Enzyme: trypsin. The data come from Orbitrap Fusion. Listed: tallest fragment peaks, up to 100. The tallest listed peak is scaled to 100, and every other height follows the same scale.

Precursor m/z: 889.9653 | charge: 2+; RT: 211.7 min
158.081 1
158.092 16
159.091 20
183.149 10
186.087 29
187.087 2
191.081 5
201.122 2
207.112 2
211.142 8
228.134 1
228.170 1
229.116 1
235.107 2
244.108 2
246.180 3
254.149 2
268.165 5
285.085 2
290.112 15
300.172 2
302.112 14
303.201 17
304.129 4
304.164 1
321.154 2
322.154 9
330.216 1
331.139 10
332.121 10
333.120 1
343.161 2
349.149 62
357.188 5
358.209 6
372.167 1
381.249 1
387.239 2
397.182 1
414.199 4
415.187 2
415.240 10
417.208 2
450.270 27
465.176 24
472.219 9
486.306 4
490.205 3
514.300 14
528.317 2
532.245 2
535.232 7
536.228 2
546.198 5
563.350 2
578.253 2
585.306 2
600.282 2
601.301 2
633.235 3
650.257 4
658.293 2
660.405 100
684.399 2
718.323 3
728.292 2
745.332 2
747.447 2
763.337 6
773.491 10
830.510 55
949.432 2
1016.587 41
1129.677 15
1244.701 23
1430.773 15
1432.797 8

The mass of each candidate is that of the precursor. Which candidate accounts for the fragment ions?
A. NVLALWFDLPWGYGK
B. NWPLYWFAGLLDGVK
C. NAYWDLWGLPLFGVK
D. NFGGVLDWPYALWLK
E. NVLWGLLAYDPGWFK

Answer: C

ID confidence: 99%
Explained peaks: 158.092 (a(2)); 159.091 (imm W); 183.149 (internal-LP-CO); 186.087 (b(2)); 201.122 (internal-DL-CO); 207.112 (internal-AY-CO); 211.142 (internal-LP); 228.170 (y(2)-H2O); 229.116 (internal-DL); 235.107 (internal-AY); 244.108 (internal-WG); 246.180 (y(2)); 268.165 (internal-GLP); 300.172 (internal-LW); 302.112 (internal-WD); 303.201 (y(3)); 304.164 (internal-FGV); 321.154 (a(3)); 331.139 (b(3)-H2O); 332.121 (b(3)-NH3); 349.149 (b(3)); 357.188 (internal-LWG); 358.209 (internal-PLF); 381.249 (internal-GLPL); 450.270 (y(4)); 465.176 (internal-YWD); 472.219 (internal-DLWG); 514.300 (internal-PLFGV); 535.232 (b(4)); 563.350 (y(5)); 633.235 (b(5)-NH3); 650.257 (b(5)); 660.405 (y(6)); 745.332 (b(6)-H2O); 763.337 (b(6)); 773.491 (y(7)); 830.510 (y(8)); 1016.587 (y(9)); 1129.677 (y(10)); 1244.701 (y(11)); 1430.773 (y(12))